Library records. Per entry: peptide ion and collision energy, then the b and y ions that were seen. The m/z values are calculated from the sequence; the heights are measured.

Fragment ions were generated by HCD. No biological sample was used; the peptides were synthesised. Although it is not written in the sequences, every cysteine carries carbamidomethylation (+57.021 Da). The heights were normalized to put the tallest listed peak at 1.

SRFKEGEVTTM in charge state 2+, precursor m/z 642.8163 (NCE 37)
150.058 [0.334] = y1
244.140 [0.138] = b2
251.106 [0.636] = y2
391.209 [0.181] = b3
417.709 [0.195] = b7^2
467.243 [0.140] = b8^2
648.346 [0.210] = b5
705.368 [0.126] = b6
834.410 [1.000] = b7
933.479 [0.281] = b8
1034.526 [0.147] = b9

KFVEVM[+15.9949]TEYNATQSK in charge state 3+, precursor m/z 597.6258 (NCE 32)
147.113 [0.089] = y1
234.145 [0.243] = y2
252.644 [0.006] = b4^2
267.648 [0.005] = y5^2
276.171 [0.057] = b2
302.179 [0.020] = b5^2
324.669 [0.009] = y6^2
362.203 [0.165] = y3
375.239 [0.179] = b3
375.696 [0.211] = b6^2
406.201 [0.050] = y7^2
426.220 [0.076] = b7^2
463.251 [0.427] = y4
490.742 [0.008] = b8^2
504.282 [0.236] = b4
534.288 [0.529] = y5
594.764 [0.017] = y10^2
603.350 [0.883] = b5
629.295 [0.009] = b10^2
648.331 [0.802] = y6
664.813 [0.026] = b11^2
715.337 [0.008] = b12^2
750.385 [0.241] = b6
811.394 [1.000] = y7
851.433 [0.160] = b7
940.437 [0.171] = y8
980.476 [0.225] = b8
1041.485 [0.226] = y9
1143.539 [0.039] = b9
1188.520 [0.009] = y10
1257.582 [0.009] = b10

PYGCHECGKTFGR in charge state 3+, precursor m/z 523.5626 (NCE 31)
175.119 [0.034] = y1
232.140 [0.025] = y2
261.123 [0.095] = b2
308.121 [0.032] = b5^2
318.145 [0.014] = b3
372.642 [0.034] = b6^2
379.209 [0.049] = y3
413.205 [0.073] = y7^2
477.727 [0.032] = y8^2
480.257 [0.167] = y4
545.216 [0.041] = b9^2
546.256 [0.209] = y9^2
608.352 [0.028] = y5
615.234 [0.024] = b5
626.271 [0.096] = y10^2
654.782 [0.860] = y11^2
665.373 [0.107] = y6
736.314 [1.000] = y12^2
744.277 [0.019] = b6
825.404 [0.141] = y7
954.446 [0.121] = y8
1091.505 [0.030] = y9

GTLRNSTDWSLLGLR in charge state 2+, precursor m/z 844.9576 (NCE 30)
175.119 [0.268] = y1
345.224 [0.101] = y3
428.262 [0.087] = b4
458.309 [0.082] = y4
658.425 [0.059] = y6
701.360 [0.031] = b13^2
709.381 [0.026] = y12^2
730.384 [0.025] = b7
816.447 [0.025] = y14^2
844.504 [1.000] = y7
959.531 [0.058] = y8
1060.579 [0.068] = y9
1118.522 [0.029] = b10
1147.611 [0.079] = y10
1231.607 [0.094] = b11
1261.654 [0.157] = y11
1344.691 [0.032] = b12
1401.712 [0.035] = b13
1514.796 [0.065] = b14

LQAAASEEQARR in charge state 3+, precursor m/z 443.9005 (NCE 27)
175.119 [0.024] = y1
201.632 [0.001] = y3^2
242.150 [0.137] = b2
265.662 [0.009] = y4^2
313.187 [0.024] = b3
330.183 [0.017] = y5^2
331.220 [0.001] = y2
384.224 [0.002] = b4
394.704 [0.008] = y6^2
402.257 [0.002] = y3
438.220 [0.058] = y7^2
473.739 [0.073] = y8^2
509.257 [0.170] = y9^2
530.316 [0.006] = y4
544.776 [1.000] = y10^2
608.805 [0.146] = y11^2
659.358 [0.002] = y5
788.401 [0.001] = y6
875.433 [0.001] = y7
946.470 [0.001] = y8

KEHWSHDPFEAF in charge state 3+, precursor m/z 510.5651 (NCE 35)
166.086 [1.000] = y1
237.123 [0.169] = y2
258.145 [0.023] = b2
395.204 [0.041] = b3
403.191 [0.020] = b6^2
460.704 [0.257] = b7^2
509.230 [0.150] = b8^2
581.283 [0.045] = b4
582.765 [0.182] = b9^2
647.286 [0.217] = b10^2
668.315 [0.015] = b5
682.805 [0.072] = b11^2
805.374 [0.031] = b6
920.401 [0.148] = b7
1017.454 [0.007] = b8